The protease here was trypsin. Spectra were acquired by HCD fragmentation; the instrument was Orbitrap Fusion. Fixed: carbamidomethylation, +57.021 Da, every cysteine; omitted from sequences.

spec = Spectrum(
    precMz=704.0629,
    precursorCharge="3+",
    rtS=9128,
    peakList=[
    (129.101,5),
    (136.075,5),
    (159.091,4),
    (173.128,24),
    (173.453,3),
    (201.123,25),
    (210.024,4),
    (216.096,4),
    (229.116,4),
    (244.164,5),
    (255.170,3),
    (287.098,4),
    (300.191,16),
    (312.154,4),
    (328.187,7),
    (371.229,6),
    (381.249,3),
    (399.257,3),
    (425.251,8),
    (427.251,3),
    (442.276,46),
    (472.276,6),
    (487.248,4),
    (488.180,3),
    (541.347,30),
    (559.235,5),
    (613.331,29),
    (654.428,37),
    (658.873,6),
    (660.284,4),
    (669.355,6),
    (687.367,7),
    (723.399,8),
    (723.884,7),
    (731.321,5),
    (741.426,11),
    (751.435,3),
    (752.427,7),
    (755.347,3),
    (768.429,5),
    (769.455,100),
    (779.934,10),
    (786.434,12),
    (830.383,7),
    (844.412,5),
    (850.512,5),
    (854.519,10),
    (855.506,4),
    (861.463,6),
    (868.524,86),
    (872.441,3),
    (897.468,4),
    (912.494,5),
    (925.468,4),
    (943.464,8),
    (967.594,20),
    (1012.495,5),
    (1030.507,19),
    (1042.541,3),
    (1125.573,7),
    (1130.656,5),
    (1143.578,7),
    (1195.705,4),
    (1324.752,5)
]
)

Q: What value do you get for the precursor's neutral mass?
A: By the relation M = (m/z − 1.00728) × 3, M is 2109.167 Da.

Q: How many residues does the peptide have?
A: It has 20 residues.

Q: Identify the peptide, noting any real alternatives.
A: SLVATSQVEDLVVN[Deamidated]LVPLGR
Confidence: 99%

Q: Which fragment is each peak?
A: 173.128: a2; 201.123: b2; 216.096: int SQ; 229.116: int VE; 300.191: b3; 328.187: int DLV; 371.229: b4; 425.251: y4-NH3; 427.251: int DLVV; 442.276: y4; 472.276: b5; 541.347: y5; 654.428: y6; 669.355: b7-H2O; 687.367: b7; 752.427: y7-NH3; 768.429: b8-H2O; 769.455: y7; 786.434: b8; 868.524: y8; 897.468: b9-H2O; 967.594: y9; 1012.495: b10-H2O; 1030.507: b10; 1125.573: b11-H2O; 1143.578: b11; 1195.705: y11; 1324.752: y12

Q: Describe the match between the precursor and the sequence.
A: Referenced to the computed m/z of 704.0633, the error is -0.6 ppm.